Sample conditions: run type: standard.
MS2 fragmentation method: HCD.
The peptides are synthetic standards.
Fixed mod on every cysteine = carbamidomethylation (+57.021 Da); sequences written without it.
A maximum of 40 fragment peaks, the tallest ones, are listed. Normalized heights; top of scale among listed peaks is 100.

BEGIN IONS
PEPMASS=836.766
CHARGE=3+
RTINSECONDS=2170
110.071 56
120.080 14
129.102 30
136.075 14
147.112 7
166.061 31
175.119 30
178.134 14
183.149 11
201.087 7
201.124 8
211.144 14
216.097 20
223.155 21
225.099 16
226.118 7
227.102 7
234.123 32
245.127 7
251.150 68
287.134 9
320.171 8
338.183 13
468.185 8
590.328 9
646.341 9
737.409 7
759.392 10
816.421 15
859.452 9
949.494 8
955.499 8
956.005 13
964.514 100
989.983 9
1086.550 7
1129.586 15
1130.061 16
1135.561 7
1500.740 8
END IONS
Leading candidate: LHSQDPLLSPERTAFPEQSLSR
Chance of being right: 0.90
Residues whose order the peaks leave open: L1-H2, Q4-D5, P6-L7, L8-S9, P10-E11, R12-F15, P16-E17, Q18-S21
Explained peaks: {"110.071": "imm. H", "120.080": "imm. F", "175.119": "y1", "183.149": "internal PL-CO", "201.124": "internal LS", "211.144": "internal PL", "216.097": "internal SQ", "223.155": "a2", "225.099": "internal HS", "227.102": "internal PE", "245.127": "y2-NH3", "251.150": "b2", "320.171": "b3-H2O", "338.183": "b3", "468.185": "internal HSQD", "590.328": "y5", "646.341": "y11^2", "759.392": "y13^2", "816.421": "y7", "859.452": "y15^2", "955.499": "y17-H2O^2", "956.005": "y17-NH3^2", "964.514": "y17^2", "1129.586": "y20^2", "1500.740": "y13-NH3"}